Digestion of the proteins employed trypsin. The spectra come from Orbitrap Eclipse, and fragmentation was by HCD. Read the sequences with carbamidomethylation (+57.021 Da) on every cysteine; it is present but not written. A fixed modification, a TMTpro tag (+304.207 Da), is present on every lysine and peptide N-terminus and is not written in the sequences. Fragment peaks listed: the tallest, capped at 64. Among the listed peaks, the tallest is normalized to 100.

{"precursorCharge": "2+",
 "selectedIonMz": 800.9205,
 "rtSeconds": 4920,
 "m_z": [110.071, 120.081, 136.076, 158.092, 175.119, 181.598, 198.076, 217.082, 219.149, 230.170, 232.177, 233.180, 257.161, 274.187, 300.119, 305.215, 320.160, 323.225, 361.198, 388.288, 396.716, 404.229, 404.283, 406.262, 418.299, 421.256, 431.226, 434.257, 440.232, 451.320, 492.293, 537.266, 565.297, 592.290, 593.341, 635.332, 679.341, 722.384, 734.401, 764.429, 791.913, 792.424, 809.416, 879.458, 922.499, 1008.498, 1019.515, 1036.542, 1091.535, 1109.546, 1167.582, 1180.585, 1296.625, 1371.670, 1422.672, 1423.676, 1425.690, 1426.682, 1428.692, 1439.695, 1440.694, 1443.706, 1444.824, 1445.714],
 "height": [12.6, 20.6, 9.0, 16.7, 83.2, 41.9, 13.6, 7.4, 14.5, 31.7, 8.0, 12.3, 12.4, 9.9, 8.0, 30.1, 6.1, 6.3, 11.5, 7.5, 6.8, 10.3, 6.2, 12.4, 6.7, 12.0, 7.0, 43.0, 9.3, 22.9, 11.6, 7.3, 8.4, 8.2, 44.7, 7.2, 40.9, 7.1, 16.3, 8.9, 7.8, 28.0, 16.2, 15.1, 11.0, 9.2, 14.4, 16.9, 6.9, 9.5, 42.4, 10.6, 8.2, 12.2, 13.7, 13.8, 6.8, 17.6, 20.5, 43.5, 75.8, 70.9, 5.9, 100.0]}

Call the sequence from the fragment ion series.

Neutral precursor mass: 1599.826 Da, from m/z 800.9205 at charge 2+.

y fragments, read from the C-terminus, starting with one water and one proton (19.018):
y1 175.119: +156.101 = R
y2 274.187: +99.068 = V
y3 421.256: +147.069 = F
y4 492.293: +71.037 = A
y5 593.341: +101.048 = T
y6 722.384: +129.043 = E
y7 809.416: +87.032 = S
y8 922.499: +113.083 = L/I
y9 1036.542: +114.043 = N
y10 1167.582: +131.040 = M
Whole peptide (MH+) minus the last y ion: 433.25 = E with the terminal +304.21

b ladder, read from the N-terminal end, beginning with a proton (1.007):
b1 434.257: +433.250 = E with the terminal +304.21
b2 565.297: +131.040 = M
b3 679.341: +114.044 = N
b4 792.424: +113.083 = L/I
b5 879.458: +87.034 = S
b6 1008.498: +129.040 = E
b7 1109.546: +101.048 = T
b8 1180.585: +71.039 = A
Spacing between the final b ion and MH+ minus water: 402.24 = an open gap

The peptide EMNLSETAFVR is the match, with a theoretical mass of 1599.825 Da. These steps cannot tell L from I.

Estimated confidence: near certain, 99%
Fragment assignments: 175.119 -> y1+, 593.341 -> y5+, 434.257 -> b1+, 1167.582 -> y10+, 679.341 -> b3+, 305.215 -> cleaved tag, 792.424 -> b4+, 120.081 -> imm. F, 1036.542 -> y9+, 158.092 -> y1-NH3+, 809.416 -> y7+, 879.458 -> b5+, 1019.515 -> y9-NH3+, 406.262 -> a1+, 257.161 -> y2-NH3+, 421.256 -> y3+, 492.293 -> y4+, 922.499 -> y8+, 1180.585 -> b8+, 404.229 -> y3-NH3+, 274.187 -> y2+, 1109.546 -> b7+, 1008.498 -> b6+, 764.429 -> a4+, 565.297 -> b2+, 791.913 -> parent-H2O++, 217.082 -> int. SE, 722.384 -> y6+, 1091.535 -> b7-H2O+, 320.160 -> int. TAF